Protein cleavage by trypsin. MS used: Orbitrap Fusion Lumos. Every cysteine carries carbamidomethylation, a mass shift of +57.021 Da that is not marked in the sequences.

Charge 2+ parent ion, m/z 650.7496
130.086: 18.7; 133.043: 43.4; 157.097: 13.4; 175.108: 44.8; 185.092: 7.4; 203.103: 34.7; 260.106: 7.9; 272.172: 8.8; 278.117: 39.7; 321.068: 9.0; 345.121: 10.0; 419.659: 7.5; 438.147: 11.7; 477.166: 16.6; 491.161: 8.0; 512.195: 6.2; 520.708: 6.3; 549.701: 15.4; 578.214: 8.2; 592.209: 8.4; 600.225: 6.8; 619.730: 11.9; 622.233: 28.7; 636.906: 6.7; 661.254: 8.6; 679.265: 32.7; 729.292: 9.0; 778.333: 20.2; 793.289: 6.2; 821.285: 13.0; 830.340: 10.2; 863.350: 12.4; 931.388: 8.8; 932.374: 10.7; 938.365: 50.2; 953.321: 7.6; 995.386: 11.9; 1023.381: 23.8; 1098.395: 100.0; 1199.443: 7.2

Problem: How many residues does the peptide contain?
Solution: Residue count: 10.

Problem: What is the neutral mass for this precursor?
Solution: The m/z less the proton mass (1.00728), all multiplied by 2, is 1299.485 Da.

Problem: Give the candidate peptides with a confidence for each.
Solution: {"TTCCRPSCCV": "99%"}

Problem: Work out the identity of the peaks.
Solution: {"278.117": "y2", "438.147": "y3", "622.233": "y5", "778.333": "y6", "938.365": "y7", "1098.395": "y8", "549.701": "y8++", "1199.443": "y9", "600.225": "y9++", "203.103": "b2", "679.265": "b5", "863.350": "b7", "1023.381": "b8", "512.195": "b8++", "592.209": "b9++", "260.106": "y2-H2O", "185.092": "b2-H2O", "345.121": "b3-H2O", "661.254": "b5-H2O", "175.108": "a2", "995.386": "a8", "321.068": "CC internal", "578.214": "TCCR internal", "133.043": "immonium C(cam)"}

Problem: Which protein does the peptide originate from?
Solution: Keratin-associated protein 4-2 (KRTAP4-2, Q9BYR5), residues 33 to 42 (not unique: other genes encoding it, 4).